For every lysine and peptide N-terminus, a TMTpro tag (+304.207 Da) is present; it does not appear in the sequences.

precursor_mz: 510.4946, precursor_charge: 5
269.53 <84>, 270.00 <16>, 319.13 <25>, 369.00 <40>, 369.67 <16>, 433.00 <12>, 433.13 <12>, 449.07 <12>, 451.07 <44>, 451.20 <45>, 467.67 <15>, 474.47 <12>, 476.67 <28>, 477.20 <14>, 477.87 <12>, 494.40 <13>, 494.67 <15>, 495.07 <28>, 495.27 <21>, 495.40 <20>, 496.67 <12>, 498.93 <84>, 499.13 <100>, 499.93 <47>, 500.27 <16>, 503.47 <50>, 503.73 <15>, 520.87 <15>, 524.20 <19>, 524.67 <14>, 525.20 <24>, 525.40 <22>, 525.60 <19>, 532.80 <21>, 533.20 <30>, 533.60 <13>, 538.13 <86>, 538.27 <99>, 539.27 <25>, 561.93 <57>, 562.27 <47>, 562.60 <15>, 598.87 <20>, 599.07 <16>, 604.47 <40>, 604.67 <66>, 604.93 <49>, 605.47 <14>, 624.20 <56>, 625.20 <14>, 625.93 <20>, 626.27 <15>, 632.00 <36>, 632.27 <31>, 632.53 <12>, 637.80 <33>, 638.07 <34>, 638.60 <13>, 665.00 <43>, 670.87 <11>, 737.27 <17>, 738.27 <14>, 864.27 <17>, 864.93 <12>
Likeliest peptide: N(+0.98)GFIQSLKDDPSVSK [0.95]
Mods: deamidation on N1; Calculated mass: 2547.4366 Da; Intensity explained: 22%; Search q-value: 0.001; Source protein: Immunoglobulin G-binding protein A (spa, P38507); Species: Staphylococcus aureus
What each peak is:
449.07 a2
451.20 y1
477.20 b2
533.20 b7²⁺ or y9³⁺
538.27 y2
539.27 y2 13C
562.27 y10³⁺
604.67 y11³⁺
624.20 b3
625.20 b3 13C
737.27 b4

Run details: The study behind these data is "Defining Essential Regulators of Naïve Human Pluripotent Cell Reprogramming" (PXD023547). Organism(s): Homo sapiens. Conditions of this sample: material: pluripotent stem cell chromatin; extract: anti-PCGF3+5 chromatin immunoprecipitation (RIME). Protein cleavage by trypsin. Instrument = Orbitrap Fusion Lumos; fragmentation = CID. Fragment m/z values are accurate only to about 0.5.